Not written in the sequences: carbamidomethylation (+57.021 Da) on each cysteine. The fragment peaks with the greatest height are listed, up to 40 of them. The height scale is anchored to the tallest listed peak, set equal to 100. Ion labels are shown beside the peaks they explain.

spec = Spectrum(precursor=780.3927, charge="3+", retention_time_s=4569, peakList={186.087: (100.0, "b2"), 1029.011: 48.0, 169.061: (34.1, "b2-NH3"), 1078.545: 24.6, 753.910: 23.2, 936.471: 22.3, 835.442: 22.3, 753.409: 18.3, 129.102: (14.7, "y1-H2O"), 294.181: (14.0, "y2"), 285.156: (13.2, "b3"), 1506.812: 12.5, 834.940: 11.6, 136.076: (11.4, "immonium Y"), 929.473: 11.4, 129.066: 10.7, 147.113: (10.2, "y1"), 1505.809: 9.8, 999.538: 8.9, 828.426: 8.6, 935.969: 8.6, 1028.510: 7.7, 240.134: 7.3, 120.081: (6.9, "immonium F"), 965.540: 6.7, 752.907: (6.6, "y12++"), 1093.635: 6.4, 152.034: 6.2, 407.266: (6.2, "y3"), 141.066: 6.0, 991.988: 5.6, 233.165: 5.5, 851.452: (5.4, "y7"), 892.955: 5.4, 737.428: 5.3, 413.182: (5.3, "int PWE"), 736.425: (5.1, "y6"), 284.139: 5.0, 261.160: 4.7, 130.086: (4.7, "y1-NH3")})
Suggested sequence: GQVGQSDYPWEKLDSLELFK (90%)
Theoretical neutral mass: 2338.1481 Da
Precursor error: +3.5 ppm
Cleavages seen: 8 of 19
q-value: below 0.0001
Organism: Sulfurospirillum multivorans
Neutral mass: 2338.156 Da
Residues the ladder does not order: G1-Q2, G4-Y8, P9-L13, S15-E17

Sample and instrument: The study's record names Sulfurospirillum multivorans and Sulfurospirillum cavolei NBRC 109482. Recorded for this sample: material: cells; extract: crude extract, short SDS gel cleanup. The protein sample was treated with trypsin for digestion. Recorded with HCD fragmentation (instrument: Orbitrap Fusion).